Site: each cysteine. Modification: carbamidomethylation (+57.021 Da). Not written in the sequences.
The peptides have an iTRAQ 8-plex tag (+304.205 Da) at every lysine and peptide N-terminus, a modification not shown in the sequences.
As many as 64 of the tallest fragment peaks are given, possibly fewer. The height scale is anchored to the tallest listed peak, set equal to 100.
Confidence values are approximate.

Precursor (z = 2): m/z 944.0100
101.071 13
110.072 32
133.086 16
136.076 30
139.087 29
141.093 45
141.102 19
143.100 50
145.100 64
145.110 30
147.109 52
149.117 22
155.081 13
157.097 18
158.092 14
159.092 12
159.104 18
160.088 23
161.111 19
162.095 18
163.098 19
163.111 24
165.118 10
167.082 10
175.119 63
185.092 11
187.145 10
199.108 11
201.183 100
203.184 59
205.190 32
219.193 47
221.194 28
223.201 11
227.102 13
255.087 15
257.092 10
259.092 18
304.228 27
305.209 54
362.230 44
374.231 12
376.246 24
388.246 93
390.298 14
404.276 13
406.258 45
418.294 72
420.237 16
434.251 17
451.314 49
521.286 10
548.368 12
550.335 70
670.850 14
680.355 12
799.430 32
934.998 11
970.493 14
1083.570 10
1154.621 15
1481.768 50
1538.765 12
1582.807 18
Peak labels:
- 136.076: Y immonium
- 158.092: y1-NH3
- 175.119: y1
- 406.258: b1
- 550.335: y4
- 934.998: precursor-H2O^2
- 970.493: y8
- 1083.570: y9
- 1154.621: y10
- 1481.768: y13
Hits:
1) TPTEALASFDYIVR (0.90)
Error: -2.0 ppm
Source protein: Prostaglandin E synthase 2 (PTGES2, Q9H7Z7)
Taxon: Homo sapiens
Observed mass: 1886.005 Da

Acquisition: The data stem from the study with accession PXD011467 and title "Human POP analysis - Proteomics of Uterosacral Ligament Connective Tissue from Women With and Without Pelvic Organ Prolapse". Origin (species): Homo sapiens. Conditions of this sample: material: uterosacral ligament connective tissue. Peptides were generated by digestion with trypsin. Data were collected on Q Exactive.